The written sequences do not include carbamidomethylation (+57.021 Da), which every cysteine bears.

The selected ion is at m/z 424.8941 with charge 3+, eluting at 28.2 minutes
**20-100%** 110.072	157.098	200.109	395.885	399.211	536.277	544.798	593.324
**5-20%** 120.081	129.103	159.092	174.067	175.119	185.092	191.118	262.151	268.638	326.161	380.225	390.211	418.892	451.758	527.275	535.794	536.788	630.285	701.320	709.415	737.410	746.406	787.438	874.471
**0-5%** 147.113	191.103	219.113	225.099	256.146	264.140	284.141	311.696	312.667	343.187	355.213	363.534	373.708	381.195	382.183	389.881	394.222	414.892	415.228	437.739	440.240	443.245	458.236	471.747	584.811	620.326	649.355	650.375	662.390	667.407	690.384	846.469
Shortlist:
1. SPWRPLHHSR: 0.99
Modifications: none | Formula: C57H85N21O13 | Calculated monoisotopic mass: 1271.6636 Da | Mass error: -2.4 ppm | Matched intensity: 78% | Bonds covered: 9 of 9
Ions assigned:
immonium H	110.072
a2	157.098
immonium W	159.092
y1	175.119
b2	185.092
y3-H2O²⁺	191.103
y3²⁺	200.109
internal-HS	225.099
internal-PW-CO	256.146
y2	262.151
b4²⁺	264.140
y4²⁺	268.638
internal-PW	284.141
b5²⁺	312.667
internal-WR	343.187
y8³⁺	363.534
y6²⁺	373.708
y3-NH3	382.183
y9³⁺	395.885
y3	399.211
prec-H2O³⁺	418.892
b7²⁺	437.739
internal-PWR	440.240
y7-NH3²⁺	443.245
y7²⁺	451.758
b4	527.275
y8-H2O²⁺	535.794
y8²⁺	544.798
y9-NH3²⁺	584.811
y9²⁺	593.324
y5	649.355
internal-PWRPL	650.375
a6	709.415
b6	737.410
y6	746.406
internal-PWRPLH	787.438
b7	874.471

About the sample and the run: Sample source (organism): Homo sapiens. Fragment ions were generated by HCD.